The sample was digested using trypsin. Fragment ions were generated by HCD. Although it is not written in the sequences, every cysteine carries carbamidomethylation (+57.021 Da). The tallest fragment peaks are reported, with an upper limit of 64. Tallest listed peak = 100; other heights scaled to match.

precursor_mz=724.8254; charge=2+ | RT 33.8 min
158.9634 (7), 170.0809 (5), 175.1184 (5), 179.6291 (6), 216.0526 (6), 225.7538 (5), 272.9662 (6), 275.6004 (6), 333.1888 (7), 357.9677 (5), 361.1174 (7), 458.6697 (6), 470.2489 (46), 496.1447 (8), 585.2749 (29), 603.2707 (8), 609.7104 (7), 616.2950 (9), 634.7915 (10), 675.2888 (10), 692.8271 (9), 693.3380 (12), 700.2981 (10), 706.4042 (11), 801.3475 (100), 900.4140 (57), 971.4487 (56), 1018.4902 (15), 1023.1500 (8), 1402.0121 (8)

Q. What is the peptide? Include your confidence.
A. VSGSM[Oxidation]AVTDDHSAR
Certainty: 99%
Other contenders: none close

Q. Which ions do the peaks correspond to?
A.
- 175.12: y1
- 333.19: y3
- 470.25: y4
- 585.27: y5
- 603.27: y11 2+
- 675.29: y13 2+
- 692.83: prec-CH4SO 2+
- 700.30: y6
- 801.35: y7
- 900.41: y8
- 971.45: y9